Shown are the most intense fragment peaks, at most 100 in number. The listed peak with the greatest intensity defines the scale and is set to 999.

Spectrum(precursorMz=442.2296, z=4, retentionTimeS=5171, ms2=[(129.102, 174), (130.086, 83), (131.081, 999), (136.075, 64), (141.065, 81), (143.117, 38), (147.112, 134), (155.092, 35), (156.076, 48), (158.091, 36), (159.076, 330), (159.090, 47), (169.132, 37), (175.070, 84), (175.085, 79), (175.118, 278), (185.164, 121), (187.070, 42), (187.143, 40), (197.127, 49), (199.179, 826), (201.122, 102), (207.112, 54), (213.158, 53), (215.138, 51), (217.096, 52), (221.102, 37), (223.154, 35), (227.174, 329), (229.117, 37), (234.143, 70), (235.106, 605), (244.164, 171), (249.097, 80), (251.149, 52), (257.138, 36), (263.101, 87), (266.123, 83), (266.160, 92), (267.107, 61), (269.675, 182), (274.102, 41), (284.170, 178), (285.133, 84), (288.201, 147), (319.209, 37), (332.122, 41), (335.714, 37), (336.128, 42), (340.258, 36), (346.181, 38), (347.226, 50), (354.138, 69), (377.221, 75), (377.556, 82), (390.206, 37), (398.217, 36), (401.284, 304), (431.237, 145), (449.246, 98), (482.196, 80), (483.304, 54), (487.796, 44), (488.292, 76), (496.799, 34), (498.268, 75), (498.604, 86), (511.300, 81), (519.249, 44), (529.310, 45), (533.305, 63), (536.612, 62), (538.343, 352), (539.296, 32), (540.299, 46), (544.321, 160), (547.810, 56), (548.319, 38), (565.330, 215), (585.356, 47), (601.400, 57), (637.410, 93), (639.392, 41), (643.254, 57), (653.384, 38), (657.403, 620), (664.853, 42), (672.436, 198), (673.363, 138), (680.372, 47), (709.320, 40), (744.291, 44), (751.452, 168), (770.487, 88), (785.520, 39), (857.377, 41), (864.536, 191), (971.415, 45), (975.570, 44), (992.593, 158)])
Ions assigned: 175.12 (y1 +R); 288.20 (y2 +L); 401.28 (y3 +L); 538.34 (y4 +H); 269.68 (y4(2+)); 637.41 (y5 +V); 319.21 (y5(2+)); 751.45 (y6 +N); 864.54 (y7 +L); 992.59 (y8 +Q); 496.80 (y8(2+)); 565.33 (y9(2+) +H); 377.22 (y9(3+)); 673.36 (y11(2+) +SE); 449.25 (y11(3+)); 498.27 (y12(3+) +F); 536.61 (y13(3+) +D); 159.08 (b2 +SA); 274.10 (b3 +D); 158.09 (y1-NH3); 975.57 (y8-NH3); 488.29 (y8-NH3(2+)); 664.85 (y11-NH3(2+)); 141.07 (b2-H2O); 131.08 (a2); 336.13 (SEH-H2O internal); 354.14 (SEH internal); 482.20 (SEHQ internal); 377.56 (y9(3+)+i); 498.60 (y12(3+)+i)
Top hit: SADFSEHQLNVHLLR (99%)
Mods: none
Elemental formula: C77H120N24O24
Error: -0.8 ppm
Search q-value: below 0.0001
Source protein: Arachidonate 12-lipoxygenase, 12R-type-like (LOC115592157, A0A671WZH0)
Position in protein: 356-370
Order taken from the database: S1-A2, S5-E6

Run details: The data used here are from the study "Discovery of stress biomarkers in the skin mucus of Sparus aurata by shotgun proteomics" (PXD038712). The sample was sourced from Sparus aurata. Sample details: material: skin mucus; treatment: hypoxia. Proteins were subjected to digestion with trypsin. The instrument was Q Exactive.